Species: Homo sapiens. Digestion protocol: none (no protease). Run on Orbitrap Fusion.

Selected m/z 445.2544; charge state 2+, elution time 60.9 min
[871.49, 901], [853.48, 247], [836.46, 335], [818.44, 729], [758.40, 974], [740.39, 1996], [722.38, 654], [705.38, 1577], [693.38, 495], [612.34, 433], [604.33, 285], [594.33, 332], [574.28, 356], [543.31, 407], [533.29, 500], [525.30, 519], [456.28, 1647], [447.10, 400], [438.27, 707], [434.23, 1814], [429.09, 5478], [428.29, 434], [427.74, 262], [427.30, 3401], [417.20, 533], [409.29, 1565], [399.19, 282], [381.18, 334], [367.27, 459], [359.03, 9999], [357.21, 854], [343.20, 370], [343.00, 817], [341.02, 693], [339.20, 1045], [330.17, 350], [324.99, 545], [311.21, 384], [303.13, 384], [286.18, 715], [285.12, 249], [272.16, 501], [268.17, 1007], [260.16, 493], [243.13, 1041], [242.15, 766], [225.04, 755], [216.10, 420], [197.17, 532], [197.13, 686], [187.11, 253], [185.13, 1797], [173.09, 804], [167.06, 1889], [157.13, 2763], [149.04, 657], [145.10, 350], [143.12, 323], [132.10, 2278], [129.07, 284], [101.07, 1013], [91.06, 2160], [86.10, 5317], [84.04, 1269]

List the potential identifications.
ALTAVSSQL - 99%

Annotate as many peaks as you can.
132.10 → y1
260.16 → y2
434.23 → y4
533.29 → y5
604.33 → y6
705.38 → y7
185.13 → b2
286.18 → b3
357.21 → b4
456.28 → b5
543.31 → b6
758.40 → b8
242.15 → y2-H2O
243.13 → y2-NH3
330.17 → y3-NH3
417.20 → y4-NH3
268.17 → b3-H2O
339.20 → b4-H2O
438.27 → b5-H2O
525.30 → b6-H2O
612.34 → b7-H2O
740.39 → b8-H2O
157.13 → a2
428.29 → a5
145.10 → internal TA-CO
173.09 → internal TA
187.11 → internal VS
216.10 → internal SQ
272.16 → internal TAV
285.12 → internal SSQ-H2O
303.13 → internal SSQ
84.04 → immonium Q-NH3
86.10 → immonium L/I
101.07 → immonium Q

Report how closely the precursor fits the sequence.
Referenced to the computed m/z of 445.2531, the error is +2.9 ppm.

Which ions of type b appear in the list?
b2, b3, b4, b5, b6 and b8.

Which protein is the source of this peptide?
E3 ubiquitin-protein ligase HUWE1 (HUWE1, Q7Z6Z7), residues 2844 to 2852.

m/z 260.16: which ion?
m/z 260.16 = y2; the last 2 residues (QL), charge 1+.